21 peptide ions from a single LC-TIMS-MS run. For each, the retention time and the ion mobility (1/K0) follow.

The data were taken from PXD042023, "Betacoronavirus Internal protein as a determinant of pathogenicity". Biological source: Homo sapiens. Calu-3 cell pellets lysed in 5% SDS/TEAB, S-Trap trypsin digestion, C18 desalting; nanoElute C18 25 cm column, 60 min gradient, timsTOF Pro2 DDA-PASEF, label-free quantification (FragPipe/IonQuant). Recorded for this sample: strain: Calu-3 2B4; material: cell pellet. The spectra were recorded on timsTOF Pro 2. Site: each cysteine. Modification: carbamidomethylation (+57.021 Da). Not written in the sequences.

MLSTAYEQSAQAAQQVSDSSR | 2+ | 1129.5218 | 32.4 min | 1.200
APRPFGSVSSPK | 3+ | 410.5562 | 17.5 min | 0.781
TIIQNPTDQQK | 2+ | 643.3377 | 19.4 min | 0.903
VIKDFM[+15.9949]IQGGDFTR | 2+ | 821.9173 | 33.4 min | 1.064
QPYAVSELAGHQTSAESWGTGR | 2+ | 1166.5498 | 33.1 min | 1.275
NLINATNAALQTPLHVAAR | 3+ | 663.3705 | 40.7 min | 0.971
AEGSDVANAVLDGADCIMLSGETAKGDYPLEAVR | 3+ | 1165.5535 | 50.9 min | 1.181
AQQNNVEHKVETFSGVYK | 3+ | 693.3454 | 24.7 min | 0.912
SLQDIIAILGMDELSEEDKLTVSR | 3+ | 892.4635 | 56.2 min | 0.969
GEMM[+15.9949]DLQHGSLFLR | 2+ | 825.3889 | 36.3 min | 1.083
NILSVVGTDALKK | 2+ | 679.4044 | 36.4 min | 1.024
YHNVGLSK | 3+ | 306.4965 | 9.5 min | 0.692
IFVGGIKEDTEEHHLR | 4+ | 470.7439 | 23.6 min | 0.805
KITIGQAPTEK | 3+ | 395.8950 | 15.9 min | 0.699
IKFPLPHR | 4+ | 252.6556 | 23.1 min | 0.628
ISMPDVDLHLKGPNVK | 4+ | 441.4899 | 37.0 min | 0.784
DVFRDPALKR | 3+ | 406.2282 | 20.5 min | 0.720
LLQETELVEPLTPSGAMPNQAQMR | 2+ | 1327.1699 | 44.7 min | 1.352
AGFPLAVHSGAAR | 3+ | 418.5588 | 24.3 min | 0.776
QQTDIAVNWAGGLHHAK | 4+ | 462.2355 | 27.4 min | 0.758
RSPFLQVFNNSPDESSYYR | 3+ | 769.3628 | 40.1 min | 0.932